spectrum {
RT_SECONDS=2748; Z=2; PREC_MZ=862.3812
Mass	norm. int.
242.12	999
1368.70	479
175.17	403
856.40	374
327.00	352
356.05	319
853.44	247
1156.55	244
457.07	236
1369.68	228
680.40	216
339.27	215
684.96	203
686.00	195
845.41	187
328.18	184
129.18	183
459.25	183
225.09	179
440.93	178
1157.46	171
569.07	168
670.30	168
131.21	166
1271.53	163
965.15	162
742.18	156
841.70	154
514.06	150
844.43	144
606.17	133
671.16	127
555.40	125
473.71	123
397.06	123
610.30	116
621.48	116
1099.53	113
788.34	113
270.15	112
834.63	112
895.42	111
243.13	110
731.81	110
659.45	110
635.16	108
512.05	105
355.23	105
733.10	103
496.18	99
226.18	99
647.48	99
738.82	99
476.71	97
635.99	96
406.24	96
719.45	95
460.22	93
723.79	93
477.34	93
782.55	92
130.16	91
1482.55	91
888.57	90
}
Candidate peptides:
1. IQNPDGGWGEDASSYK - 99%
Modified residues: none
Chemical formula: C74H106N20O28
Theoretical neutral mass: 1722.7485 Da
Precursor mass error: -0.4 ppm
Share of listed intensity explained: 41%
Cleavages seen: 8 of 15
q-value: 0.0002
From protein: Squalene--hopene cyclase (shc, A0A1S1NYH7)
Location: 554-569
Taxon: Methylorubrum extorquens
Observed mass: 1722.748 Da
Stretches of unproven order: I1-Q2, G7-W8, G9-E10, A12-K16
Peaks accounted for: 555.40 = y5+, 670.30 = y6+, 856.40 = y8+, 1099.53 = y10+, 1156.55 = y11+, 1271.53 = y12+, 1368.70 = y13+, 684.96 = y13++, 1482.55 = y14+, 242.12 = b2+, 356.05 = b3+, 129.18 = y1-H2O+, 225.09 = b2-NH3+, 339.27 = b3-NH3+, 853.44 = parent-H2O++, 1157.46 = y11+ isotope, 1369.68 = y13+ isotope

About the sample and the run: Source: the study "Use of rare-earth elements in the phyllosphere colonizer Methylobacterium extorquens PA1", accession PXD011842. Source organism: Methylorubrum extorquens PA1. Sample details: strain: PA1; material: bacterial cells. Enzyme: trypsin. Peptides were fragmented with HCD and the spectra were recorded on Orbitrap Fusion. MS2 resolution: low (0.5 m/z tolerance).